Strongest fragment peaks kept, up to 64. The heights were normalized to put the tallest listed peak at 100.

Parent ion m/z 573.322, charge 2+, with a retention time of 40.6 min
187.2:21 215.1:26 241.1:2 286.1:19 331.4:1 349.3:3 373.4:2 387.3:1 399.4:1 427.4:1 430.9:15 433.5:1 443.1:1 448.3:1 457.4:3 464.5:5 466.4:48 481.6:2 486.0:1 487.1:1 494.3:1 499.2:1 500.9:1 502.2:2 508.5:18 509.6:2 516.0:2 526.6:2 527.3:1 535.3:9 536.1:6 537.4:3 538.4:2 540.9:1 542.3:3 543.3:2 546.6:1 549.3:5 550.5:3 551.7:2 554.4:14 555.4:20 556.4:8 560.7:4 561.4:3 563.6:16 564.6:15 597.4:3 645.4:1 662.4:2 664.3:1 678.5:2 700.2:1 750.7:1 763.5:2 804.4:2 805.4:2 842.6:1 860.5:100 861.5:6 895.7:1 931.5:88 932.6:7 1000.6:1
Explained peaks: y3 +SDK = 349.3; y5 +TV = 549.3; y8 +PTI = 860.5; y8^2+ = 430.9; y9 +A = 931.5; y9^2+ = 466.4; b2 +TL = 215.1; b3 +A = 286.1; b6 +PTI = 597.4; y9-H2O^2+ = 457.4; a2 = 187.2; y8 iso1 = 861.5; y9 iso1 = 932.6
Leading candidate: TLAPTITVSDK (99%)
Formula: C50H88N12O18; Share of listed intensity explained: 65%; Cleavages seen: 4 of 10; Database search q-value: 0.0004; Precursor neutral mass: 1144.629 Da

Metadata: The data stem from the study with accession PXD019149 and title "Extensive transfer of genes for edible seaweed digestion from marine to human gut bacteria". Sample: Bacteroides thetaiotaomicron. Bacteroides thetaiotaomicron strain 3731 was grown on seaweed-derived carrageenan or galactose as the sole carbon source, in triplicate. Soluble, secreted and membrane proteomes were enriched and analysed by LC-MS/MS to find proteins used in seaweed polysaccharide degradation. Experimental condition: strain: 3731. The proteins had been digested by trypsin. How were the spectra acquired? On LTQ Orbitrap Classic, using CID. Fragment masses are of low resolution, good to about 0.5 m/z.